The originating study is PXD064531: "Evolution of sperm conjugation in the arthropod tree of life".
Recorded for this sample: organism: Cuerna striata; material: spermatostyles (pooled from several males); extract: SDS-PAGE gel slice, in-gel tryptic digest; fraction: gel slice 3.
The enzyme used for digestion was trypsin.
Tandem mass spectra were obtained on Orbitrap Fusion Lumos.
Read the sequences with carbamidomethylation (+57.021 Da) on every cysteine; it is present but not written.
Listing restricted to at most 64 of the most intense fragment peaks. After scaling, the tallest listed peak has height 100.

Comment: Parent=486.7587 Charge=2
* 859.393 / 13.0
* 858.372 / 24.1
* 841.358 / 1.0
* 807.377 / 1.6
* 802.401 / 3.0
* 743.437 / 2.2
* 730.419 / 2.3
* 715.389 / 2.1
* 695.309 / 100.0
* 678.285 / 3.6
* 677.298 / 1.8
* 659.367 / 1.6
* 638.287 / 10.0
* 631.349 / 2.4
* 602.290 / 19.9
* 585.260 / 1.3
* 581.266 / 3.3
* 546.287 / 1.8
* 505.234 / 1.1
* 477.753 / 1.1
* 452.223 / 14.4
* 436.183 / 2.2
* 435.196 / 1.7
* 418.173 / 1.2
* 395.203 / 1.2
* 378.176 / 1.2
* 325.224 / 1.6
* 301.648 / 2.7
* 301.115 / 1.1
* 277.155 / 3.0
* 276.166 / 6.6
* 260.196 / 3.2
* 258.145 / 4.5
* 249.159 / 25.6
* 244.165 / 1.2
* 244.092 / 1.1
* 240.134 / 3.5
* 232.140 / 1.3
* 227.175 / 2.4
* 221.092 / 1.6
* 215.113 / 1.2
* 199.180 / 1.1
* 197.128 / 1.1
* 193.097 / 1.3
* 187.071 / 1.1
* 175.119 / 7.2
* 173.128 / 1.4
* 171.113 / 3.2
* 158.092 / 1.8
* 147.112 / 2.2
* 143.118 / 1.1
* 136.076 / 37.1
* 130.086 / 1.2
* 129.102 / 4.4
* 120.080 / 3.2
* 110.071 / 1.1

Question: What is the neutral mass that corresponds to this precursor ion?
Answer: 971.503 Da, obtained as 2 × (m/z − 1.00728).

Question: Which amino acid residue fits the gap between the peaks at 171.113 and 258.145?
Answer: The peaks are 87.032 apart, matching serine (S) with residue mass 87.032.

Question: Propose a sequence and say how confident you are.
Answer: LGSLPNDTR (confidence 99%)

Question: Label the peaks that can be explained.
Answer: 175.12 [y(1)]; 276.17 [y(2)]; 505.23 [y(4)]; 602.29 [y(5)]; 301.65 [y(5)++]; 802.40 [y(7)]; 171.11 [b(2)]; 258.15 [b(3)]; 158.09 [y(1)-NH3]; 585.26 [y(5)-NH3]; 240.13 [b(3)-H2O]; 143.12 [a(2)]; 477.75 [prec-H2O++]
Probably co-isolated: LYGGEGYGR (2+, m/z 486.23): 232.14 [y(2)]; 277.16 [b(2)]; 395.20 [y(3)]; 452.22 [y(4)]; 581.27 [y(5)]; 638.29 [y(6)]; 695.31 [y(7)]; 858.37 [y(8)]